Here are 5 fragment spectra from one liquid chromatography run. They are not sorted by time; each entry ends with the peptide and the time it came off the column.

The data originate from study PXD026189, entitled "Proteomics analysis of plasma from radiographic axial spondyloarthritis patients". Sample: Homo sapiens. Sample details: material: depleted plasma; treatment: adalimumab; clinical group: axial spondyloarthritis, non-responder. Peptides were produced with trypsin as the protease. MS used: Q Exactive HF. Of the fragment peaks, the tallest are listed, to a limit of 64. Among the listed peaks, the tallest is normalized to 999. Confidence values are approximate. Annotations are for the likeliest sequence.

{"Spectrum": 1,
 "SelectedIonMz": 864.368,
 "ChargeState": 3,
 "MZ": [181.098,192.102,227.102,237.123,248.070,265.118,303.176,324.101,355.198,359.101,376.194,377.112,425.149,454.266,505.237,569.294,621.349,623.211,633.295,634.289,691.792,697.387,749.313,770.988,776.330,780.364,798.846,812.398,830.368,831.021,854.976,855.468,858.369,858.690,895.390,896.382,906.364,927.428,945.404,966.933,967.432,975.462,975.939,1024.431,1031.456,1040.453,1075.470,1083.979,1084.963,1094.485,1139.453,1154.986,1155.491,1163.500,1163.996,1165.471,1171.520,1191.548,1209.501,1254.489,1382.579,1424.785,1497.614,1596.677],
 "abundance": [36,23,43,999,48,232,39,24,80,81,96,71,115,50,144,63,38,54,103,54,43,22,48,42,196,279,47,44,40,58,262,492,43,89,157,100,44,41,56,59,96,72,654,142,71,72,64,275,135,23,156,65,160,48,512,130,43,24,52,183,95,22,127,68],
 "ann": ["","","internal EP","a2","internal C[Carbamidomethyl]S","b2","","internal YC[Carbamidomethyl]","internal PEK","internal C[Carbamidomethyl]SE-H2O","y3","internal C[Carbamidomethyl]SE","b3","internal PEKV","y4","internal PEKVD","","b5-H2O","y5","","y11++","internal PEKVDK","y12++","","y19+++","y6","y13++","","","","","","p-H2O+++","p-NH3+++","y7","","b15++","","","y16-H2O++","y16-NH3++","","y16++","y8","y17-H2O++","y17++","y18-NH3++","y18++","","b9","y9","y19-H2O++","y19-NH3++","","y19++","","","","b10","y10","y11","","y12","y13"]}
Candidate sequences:
1. TYC[Carbamidomethyl]SEPEKVDKDN[Deamidated]EDFQESNR: confident
Retention time: 26.5 min

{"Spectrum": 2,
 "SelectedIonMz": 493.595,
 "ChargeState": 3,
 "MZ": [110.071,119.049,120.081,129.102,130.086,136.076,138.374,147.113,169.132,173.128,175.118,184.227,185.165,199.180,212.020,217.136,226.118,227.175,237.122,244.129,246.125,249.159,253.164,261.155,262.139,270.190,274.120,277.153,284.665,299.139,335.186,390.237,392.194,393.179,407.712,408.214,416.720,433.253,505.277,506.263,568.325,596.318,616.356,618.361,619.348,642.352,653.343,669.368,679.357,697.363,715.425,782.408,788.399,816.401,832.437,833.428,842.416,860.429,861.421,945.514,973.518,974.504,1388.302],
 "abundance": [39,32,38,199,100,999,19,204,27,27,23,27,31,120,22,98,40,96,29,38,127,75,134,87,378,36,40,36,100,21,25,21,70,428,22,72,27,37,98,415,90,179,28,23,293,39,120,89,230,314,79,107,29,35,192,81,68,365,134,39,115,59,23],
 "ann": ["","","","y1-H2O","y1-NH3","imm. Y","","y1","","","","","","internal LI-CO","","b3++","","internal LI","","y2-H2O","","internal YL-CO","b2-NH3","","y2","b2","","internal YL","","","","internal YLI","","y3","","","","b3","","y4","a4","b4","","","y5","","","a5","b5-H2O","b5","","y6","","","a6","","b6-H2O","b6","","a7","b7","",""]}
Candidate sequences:
1. IRYYTYLIMN[Deamidated]K: confident
Retention time: 58.2 min

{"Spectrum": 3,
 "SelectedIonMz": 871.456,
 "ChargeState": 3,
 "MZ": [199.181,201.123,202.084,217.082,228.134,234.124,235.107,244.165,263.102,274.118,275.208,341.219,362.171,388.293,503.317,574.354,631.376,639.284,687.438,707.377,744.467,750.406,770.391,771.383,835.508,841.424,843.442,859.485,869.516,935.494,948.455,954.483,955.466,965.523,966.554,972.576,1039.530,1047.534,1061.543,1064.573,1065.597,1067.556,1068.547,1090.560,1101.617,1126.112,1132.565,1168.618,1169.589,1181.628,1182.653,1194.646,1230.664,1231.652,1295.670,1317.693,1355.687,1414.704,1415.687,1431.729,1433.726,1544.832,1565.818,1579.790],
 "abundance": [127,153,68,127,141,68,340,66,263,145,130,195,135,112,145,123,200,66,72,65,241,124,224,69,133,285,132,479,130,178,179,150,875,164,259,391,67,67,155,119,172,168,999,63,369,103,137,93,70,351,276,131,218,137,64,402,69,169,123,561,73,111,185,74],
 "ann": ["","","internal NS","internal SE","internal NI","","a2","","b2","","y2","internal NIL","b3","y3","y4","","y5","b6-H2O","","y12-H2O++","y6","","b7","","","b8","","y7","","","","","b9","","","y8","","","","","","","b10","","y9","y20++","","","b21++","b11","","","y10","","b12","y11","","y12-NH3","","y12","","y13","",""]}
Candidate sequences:
1. N[Deamidated]FVASHIANILNSEELDIQDLKK: confident
Retention time: 81.6 min

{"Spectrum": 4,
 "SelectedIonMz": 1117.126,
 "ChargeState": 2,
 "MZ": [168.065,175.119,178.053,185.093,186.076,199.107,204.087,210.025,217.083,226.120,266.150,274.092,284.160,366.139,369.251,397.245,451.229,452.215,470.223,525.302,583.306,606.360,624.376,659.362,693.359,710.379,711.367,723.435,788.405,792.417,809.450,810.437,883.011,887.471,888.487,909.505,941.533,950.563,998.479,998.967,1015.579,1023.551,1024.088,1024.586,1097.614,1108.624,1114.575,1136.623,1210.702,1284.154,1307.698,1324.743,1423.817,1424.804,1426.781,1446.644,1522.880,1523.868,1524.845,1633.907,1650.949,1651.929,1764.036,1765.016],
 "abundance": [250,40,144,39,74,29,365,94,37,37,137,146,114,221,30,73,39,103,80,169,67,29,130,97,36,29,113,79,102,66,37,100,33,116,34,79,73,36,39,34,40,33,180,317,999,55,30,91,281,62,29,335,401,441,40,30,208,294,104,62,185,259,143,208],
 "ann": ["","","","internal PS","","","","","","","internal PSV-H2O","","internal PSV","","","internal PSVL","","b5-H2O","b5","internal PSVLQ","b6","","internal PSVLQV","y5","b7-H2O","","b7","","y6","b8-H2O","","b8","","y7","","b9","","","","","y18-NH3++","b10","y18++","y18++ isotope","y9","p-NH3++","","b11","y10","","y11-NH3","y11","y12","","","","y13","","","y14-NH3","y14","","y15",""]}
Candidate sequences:
1. GQ[Deamidated]PSVLQVVNLPIVERPVC[Carbamidomethyl]K: fairly confident
Retention time: 78.1 min

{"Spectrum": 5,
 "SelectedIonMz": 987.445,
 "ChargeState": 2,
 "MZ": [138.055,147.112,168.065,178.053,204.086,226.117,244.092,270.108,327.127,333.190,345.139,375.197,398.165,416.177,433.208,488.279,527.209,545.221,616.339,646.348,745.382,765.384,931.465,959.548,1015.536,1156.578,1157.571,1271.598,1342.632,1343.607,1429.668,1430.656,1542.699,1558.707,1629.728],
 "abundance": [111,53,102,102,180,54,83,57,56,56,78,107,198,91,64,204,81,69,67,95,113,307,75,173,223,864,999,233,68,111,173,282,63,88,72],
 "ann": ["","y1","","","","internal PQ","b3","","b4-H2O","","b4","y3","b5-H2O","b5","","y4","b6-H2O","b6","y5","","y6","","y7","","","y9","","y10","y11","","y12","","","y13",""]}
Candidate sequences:
1. GGETAQ[Deamidated]SADPQWEQLNNK: confident
Retention time: 44.4 min